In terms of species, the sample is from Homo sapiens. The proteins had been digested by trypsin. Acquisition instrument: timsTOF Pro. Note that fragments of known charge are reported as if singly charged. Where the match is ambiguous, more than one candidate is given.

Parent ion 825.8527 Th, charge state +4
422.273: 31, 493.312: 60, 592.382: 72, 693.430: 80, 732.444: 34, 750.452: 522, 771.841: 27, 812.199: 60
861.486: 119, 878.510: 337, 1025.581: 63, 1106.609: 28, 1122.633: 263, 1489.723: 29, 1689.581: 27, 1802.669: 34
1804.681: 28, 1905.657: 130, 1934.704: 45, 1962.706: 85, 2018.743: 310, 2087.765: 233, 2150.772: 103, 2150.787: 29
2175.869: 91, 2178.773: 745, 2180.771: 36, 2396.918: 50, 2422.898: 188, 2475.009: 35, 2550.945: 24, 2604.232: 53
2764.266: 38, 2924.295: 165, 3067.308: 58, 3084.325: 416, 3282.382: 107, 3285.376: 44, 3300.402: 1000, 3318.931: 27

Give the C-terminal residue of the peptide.
K, lysine.

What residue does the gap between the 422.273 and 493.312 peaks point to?
The distance between the peaks is 71.039, which fits the residue mass of alanine (A), 71.037.

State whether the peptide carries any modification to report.
Yes, specifically carbamidomethylation on C3, carbamidomethylation on C4, carbamidomethylation on C5, carbamidomethylation on C15 and carbamidomethylation on C18.

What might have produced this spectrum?
* SEC[Carbamidomethyl]C[Carbamidomethyl]C[Carbamidomethyl]DGGRGWGPHC[Carbamidomethyl]EIC[Carbamidomethyl]PFQGTVAFKK [99%]

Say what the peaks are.
422.273: y3, 493.312: y4, 592.382: y5, 693.430: y6, 732.444: y7-H2O, 750.452: y7, 771.841: y26++++, 812.199: b6, 861.486: y8-NH3, 878.510: y8, 1025.581: y9, 1122.633: y10, 1905.657: b16, 2018.743: b17, 2150.772: a18, 2178.773: b18, 2422.898: b20, 2550.945: b21, 2604.232: y23, 2764.266: y24, 2924.295: y25, 3067.308: y26-NH3, 3084.325: y26, 3300.402: prec